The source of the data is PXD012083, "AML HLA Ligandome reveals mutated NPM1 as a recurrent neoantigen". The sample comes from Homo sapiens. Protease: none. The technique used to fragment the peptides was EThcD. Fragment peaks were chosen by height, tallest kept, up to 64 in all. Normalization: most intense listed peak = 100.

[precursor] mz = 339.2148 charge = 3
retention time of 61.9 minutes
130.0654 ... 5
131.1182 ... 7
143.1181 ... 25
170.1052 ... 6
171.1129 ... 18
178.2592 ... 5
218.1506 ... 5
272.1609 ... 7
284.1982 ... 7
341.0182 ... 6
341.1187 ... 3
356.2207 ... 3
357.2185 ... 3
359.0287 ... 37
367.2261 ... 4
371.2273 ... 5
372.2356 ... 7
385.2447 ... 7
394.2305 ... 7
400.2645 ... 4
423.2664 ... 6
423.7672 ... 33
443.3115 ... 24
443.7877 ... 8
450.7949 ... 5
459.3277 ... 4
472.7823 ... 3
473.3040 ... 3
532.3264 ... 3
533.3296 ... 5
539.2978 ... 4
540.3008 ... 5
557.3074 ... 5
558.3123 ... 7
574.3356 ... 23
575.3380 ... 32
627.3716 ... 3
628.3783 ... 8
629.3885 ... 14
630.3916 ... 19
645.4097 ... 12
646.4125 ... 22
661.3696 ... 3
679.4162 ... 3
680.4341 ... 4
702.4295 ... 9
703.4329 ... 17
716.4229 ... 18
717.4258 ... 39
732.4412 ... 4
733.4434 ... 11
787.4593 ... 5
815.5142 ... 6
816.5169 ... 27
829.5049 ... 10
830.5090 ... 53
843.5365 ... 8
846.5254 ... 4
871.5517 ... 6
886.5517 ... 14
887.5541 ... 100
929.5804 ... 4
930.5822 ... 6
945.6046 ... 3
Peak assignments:
ion	m/z
a2	143.1181
b2	171.1129
y2	218.1506
b3	284.1982
b4	371.2273
y7^2	423.2664
z4	443.3115
y4	459.3277
b5-18	539.2978
b5	557.3074
c5	574.3356
y5-17	628.3783
z5	629.3885
y5	645.4097
c6	702.4295
z6	716.4229
z6+1	717.4258
y6	732.4412
c7	815.5142
z7	829.5049
z7+1	830.5090
c8	886.5517
z8+1	929.5804
Shortlist: {"AVLSWKLAK": 0.99}
PTMs: none
Molecular formula: C49H82N12O11
Monoisotopic mass: 1014.6226 Da
Mass error: -0.0 ppm
Share of listed intensity explained: 41%
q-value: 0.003
Protein: Small integral membrane protein 15 (SMIM15, Q7Z3B0)
Residues: 38-46
Precursor neutral mass: 1014.623 Da